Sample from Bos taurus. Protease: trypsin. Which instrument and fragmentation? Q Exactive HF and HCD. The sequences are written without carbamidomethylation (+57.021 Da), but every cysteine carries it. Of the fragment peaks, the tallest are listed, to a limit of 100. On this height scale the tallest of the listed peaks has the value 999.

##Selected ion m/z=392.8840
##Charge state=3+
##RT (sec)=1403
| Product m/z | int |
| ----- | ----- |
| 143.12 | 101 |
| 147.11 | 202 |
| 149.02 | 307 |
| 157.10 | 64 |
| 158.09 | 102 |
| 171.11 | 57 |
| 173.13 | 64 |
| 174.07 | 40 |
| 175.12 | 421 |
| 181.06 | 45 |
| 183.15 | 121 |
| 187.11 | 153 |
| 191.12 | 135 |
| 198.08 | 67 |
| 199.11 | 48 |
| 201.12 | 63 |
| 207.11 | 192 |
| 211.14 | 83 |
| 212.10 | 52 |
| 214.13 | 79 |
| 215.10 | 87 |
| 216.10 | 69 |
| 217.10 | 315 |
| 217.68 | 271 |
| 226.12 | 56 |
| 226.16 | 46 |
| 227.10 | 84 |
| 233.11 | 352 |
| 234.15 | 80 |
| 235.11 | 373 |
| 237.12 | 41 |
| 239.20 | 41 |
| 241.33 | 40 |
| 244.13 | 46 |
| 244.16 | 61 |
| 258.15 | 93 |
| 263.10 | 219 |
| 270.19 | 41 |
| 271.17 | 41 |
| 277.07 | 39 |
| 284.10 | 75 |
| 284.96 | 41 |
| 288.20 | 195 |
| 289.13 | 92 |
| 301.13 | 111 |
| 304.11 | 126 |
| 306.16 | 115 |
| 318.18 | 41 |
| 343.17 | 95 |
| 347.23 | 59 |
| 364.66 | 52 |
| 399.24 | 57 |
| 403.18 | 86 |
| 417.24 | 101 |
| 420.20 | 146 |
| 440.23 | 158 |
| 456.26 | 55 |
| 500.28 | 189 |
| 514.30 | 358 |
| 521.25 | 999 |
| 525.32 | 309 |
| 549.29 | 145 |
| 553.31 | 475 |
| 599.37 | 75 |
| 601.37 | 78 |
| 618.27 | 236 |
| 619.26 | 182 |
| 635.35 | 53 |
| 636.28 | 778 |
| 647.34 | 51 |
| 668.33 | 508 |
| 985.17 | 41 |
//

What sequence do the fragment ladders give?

Charge 3+ and m/z 392.8840 put the neutral mass of the precursor at 1175.630 Da.

The y ions, taken from the C-terminus, build up from water plus a proton (19.018):
y1 175.12: +156.10 = R
y2 288.20: +113.08 = L/I
y3 417.24: +129.04 = E
y4 514.30: +97.06 = P
Last y -> MH+ (whole peptide): 662.34 = a gap, not read here

b series, read from the N-terminus, beginning at a proton (1.007):
b2 270.19: +269.18 = a gap that could be L/I + R
b3 399.24: +129.05 = E
b4 500.28: +101.04 = T

Given the precursor mass, the b ion at 500.28 and the y ion at 514.30 break bonds that are 163.06 apart: Y

Sequence with mass gaps: {269.18}ETYPELR. Any L could be I.

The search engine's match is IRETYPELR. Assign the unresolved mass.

269.18 = IR (calculated 269.185)
The peptide's calculated mass is 1175.630 Da.

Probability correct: 0.99
Peak identities:
175.12  y1
514.30  y4
288.20  y2
500.28  b4
191.12  b3-H2O(2+)
158.09  y1-NH3
417.24  y3
399.24  b3
271.17  y2-NH3
270.19  b2